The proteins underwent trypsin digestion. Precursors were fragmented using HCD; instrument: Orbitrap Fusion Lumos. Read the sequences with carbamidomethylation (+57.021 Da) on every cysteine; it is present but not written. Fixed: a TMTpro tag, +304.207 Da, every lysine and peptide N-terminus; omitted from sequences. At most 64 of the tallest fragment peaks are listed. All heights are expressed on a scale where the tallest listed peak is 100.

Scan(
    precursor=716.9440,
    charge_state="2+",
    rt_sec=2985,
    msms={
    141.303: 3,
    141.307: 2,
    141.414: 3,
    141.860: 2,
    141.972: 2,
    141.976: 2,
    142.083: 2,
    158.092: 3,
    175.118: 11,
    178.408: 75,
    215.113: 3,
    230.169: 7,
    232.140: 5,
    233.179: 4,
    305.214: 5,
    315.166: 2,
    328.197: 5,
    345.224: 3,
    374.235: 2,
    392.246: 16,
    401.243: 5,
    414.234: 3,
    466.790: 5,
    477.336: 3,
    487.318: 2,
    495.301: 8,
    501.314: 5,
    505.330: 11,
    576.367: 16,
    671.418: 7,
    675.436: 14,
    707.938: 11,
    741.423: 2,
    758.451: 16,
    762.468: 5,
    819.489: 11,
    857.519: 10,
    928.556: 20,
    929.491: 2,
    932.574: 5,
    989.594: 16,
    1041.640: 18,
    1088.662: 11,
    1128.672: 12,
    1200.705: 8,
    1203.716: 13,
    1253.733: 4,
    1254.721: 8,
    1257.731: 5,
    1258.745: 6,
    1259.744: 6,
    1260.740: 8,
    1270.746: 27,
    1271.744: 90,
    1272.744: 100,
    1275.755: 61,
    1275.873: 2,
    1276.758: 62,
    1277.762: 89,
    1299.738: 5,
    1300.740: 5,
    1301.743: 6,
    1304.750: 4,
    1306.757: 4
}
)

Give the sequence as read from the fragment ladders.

The precursor sits at m/z 716.9440 with charge 2+, so the neutral mass is 1431.873 Da.

y series, C-terminal residue first, counted from water plus a proton (19.018):
y1 175.118: +156.100 = R
y2 232.140: +57.022 = G
y3 345.224: +113.084 = L/I
y(n) 501.314: +156.090 = a gap (could be R, or G + V, in either order)
y(n) 671.418: +170.104 = a gap (could be A + V, or G + L/I, in either order)
y(n) 758.451: +87.033 = S
y(n) 857.519: +99.068 = V
y(n) 928.556: +71.037 = A
y(n) 1041.640: +113.084 = L/I
From the last y ion to the whole peptide (MH+): 391.24 = S with the terminal +304.21

The b series goes from the N-terminus, and its starting value is a proton (1.007):
b1 392.246: +391.239 = S with the terminal +304.21
b2 505.330: +113.084 = L/I
b3 576.367: +71.037 = A
b4 675.436: +99.069 = V
b5 762.468: +87.032 = S
b6 819.489: +57.021 = G
b7 932.574: +113.085 = L/I
b8 989.594: +57.020 = G
b9 1088.662: +99.068 = V
Mass difference, last b ion to MH+ minus H2O: 326.21 = residues not identified by this step

SLAVSGLGVIGR, calculated mass 1431.873 Da, is the peptide that was matched. The mass differences alone cannot distinguish L from I.

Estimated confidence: secure, 99%
Peak annotations: 175.118: y1; 232.140: y2; 345.224: y3; 501.314: y5; 671.418: y7; 758.451: y8; 857.519: y9; 928.556: y10; 1041.640: y11; 392.246: b1; 505.330: b2; 576.367: b3; 675.436: b4; 762.468: b5; 819.489: b6; 932.574: b7; 989.594: b8; 1088.662: b9; 158.092: y1-NH3; 215.113: y2-NH3; 328.197: y3-NH3; 741.423: y8-NH3; 487.318: b2-H2O; 477.336: a2; 707.938: p-H2O++; 315.166: int(AVSG); 305.214: intact tag